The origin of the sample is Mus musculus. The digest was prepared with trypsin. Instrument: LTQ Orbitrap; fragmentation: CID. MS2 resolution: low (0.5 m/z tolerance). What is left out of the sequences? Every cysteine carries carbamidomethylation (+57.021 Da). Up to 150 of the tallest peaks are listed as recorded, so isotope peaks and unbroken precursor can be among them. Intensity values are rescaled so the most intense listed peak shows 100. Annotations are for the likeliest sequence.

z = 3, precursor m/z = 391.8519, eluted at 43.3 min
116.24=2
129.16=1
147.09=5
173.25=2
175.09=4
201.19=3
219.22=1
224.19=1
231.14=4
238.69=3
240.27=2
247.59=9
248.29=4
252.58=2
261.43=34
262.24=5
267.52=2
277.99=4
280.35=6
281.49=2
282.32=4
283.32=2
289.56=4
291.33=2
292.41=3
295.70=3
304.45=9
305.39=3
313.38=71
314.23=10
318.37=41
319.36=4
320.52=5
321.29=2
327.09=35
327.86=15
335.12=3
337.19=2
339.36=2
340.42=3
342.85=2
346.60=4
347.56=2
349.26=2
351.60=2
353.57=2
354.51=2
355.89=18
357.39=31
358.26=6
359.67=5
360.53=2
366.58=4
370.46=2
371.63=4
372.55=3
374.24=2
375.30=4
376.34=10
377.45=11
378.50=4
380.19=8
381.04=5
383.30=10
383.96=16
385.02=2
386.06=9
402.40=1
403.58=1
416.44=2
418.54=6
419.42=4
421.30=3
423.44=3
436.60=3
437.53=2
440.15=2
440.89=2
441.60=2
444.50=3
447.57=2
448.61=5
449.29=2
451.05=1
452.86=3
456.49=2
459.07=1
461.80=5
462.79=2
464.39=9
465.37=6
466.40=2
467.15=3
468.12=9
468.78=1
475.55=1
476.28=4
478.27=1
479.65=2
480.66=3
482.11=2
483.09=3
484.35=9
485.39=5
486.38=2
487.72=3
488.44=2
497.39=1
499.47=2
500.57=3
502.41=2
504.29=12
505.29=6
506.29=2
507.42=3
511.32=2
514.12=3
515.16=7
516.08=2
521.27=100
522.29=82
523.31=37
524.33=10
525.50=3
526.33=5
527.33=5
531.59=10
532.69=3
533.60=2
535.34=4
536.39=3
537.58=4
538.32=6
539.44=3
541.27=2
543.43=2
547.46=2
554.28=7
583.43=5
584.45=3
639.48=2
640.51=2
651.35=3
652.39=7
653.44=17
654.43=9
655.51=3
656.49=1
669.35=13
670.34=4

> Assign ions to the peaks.
y4++ (261.43), y5++ or b5++ (327.09), b6++ (355.89), y6++ (377.45), prec-H2O+++ (386.06), b3 (421.30), y3 (464.39), b4-H2O or y4-NH3 (504.29), y4 (521.27), y5 (652.39), b5 (653.44), b5 isotope (654.43)

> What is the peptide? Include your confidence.
1. KEYTMGWMK	very strong, 99%

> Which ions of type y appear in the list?
y3, y4, y5 and y6.